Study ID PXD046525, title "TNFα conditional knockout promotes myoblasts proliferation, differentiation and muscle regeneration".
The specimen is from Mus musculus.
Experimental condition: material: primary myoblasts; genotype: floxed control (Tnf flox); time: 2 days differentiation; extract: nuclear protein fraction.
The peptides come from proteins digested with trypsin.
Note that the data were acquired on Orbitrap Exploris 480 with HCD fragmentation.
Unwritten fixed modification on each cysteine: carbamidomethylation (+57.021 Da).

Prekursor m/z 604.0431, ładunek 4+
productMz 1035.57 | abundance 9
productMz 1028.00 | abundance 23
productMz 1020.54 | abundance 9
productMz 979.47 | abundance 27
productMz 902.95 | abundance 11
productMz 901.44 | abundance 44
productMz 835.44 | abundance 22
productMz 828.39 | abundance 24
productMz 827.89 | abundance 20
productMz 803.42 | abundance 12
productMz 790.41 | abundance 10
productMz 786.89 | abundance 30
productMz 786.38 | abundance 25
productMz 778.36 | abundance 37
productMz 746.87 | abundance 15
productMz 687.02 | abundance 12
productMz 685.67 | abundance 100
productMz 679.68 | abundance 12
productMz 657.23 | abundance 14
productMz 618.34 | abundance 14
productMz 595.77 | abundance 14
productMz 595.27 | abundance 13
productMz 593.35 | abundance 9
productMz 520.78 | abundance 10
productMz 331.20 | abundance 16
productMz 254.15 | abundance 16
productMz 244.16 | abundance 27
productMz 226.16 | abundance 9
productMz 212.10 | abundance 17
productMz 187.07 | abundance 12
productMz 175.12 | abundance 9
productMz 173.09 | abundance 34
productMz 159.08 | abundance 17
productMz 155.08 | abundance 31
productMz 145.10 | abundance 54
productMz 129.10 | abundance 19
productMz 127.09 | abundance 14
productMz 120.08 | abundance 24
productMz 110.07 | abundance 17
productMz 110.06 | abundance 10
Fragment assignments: 244.16: y2, 331.20: y3, 618.34: y6, 1020.54: y10, 778.36: y14^2, 827.89: y15^2, 901.44: y16^2, 979.47: y18^2, 1028.00: y19^2, 685.67: y19^3, 173.09: b2, 129.10: y1-H2O, 226.16: y2-H2O, 155.08: b2-H2O, 212.10: b3-H2O, 145.10: a2, 159.08: int(TG), 187.07: int(GE), 254.15: int(PGV), 110.07: imm(H), 120.08: imm(F), 828.39: y15^2+i
What it could be:
#1 ATGEPGVFVCTHHSSEVTSVSPK - 90%
Chemical formula: C103H161N29O36S
Share of listed intensity explained: 70%
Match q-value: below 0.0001
Source protein: MICAL-like protein 2 (Micall2, Q3TN34)
Protein positions: 229-251
Taxon: Mus musculus
Stretches of unproven order: A1-T2, G3-E4, G6-V7, C10-H13, S14-V17, T18-V20, P22-K23